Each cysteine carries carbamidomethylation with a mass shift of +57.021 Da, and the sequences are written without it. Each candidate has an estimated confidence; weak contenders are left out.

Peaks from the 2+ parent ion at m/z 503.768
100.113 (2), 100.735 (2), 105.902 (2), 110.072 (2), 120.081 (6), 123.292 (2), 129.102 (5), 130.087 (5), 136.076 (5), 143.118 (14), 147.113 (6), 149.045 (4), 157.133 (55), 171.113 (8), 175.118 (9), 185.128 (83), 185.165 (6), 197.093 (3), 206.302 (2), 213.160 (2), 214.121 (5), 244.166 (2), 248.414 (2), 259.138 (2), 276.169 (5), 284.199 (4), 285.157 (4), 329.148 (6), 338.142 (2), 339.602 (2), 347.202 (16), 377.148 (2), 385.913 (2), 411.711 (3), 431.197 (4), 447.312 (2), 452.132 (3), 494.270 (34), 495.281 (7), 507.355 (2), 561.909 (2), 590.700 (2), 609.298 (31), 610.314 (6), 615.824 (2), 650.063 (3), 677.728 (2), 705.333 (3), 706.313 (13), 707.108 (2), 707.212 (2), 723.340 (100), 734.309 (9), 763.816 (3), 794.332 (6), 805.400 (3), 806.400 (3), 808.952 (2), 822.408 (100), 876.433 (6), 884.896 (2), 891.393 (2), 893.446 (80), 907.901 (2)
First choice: IAVNDFATR, probability 0.99
Modifications: none
Formula: C44H71N13O14
Explained intensity: 79%
Backbone bonds with an ion: 8 of 8
From protein: Mucin-5AC (MUC5AC, P98088)
Residues: 1042-1050
Neutral mass: 1005.521 Da
Residues whose order the peaks leave open: none
Peak labels: 723.340 (y6), 822.408 (y7), 185.128 (b2), 893.446 (y8), 157.133 (a2), 494.270 (y4), 609.298 (y5), 347.202 (y3), 143.118 (internal AV-CO), 706.313 (y6-NH3), 175.118 (y1), 171.113 (internal AV), 120.081 (immonium F), 276.169 (y2), 284.199 (b3), 285.157 (internal AVN), 705.333 (y6-H2O), 411.711 (y7++), 259.138 (y2-NH3), 377.148 (internal NDF)

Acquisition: The sample was prepared from Homo sapiens. Fragmentation was done with HCD.